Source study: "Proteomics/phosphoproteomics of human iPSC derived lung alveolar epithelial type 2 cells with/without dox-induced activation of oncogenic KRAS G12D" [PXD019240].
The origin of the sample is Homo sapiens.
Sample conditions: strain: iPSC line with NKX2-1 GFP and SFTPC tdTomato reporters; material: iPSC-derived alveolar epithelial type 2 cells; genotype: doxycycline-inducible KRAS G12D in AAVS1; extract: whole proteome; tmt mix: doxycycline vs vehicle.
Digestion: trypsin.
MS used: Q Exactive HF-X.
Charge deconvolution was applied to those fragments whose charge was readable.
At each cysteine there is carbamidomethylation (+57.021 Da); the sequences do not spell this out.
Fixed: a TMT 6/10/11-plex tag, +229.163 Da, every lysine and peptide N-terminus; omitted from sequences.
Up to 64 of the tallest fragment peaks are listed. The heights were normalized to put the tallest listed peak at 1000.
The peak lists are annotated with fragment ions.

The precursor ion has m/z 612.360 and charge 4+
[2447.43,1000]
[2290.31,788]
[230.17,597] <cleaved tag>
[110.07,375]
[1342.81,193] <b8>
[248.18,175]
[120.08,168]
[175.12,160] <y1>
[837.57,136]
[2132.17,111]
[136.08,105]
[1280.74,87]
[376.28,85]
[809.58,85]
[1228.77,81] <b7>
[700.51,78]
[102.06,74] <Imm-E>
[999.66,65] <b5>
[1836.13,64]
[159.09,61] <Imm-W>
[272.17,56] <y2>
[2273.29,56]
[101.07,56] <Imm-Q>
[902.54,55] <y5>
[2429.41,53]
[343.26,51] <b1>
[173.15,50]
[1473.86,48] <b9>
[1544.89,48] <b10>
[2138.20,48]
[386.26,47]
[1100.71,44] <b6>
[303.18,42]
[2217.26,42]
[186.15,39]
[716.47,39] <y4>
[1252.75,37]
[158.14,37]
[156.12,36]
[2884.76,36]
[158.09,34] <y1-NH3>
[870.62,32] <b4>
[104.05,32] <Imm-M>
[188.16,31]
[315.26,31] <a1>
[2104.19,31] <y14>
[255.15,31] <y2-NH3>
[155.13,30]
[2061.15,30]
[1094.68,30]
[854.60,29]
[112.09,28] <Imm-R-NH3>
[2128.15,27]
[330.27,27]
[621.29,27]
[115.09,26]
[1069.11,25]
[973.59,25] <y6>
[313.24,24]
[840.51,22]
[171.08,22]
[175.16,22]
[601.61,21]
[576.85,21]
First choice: LGLKETQNMAWSKPR
Confidence in the match: high
Backbone bonds with an ion: 11 of 14
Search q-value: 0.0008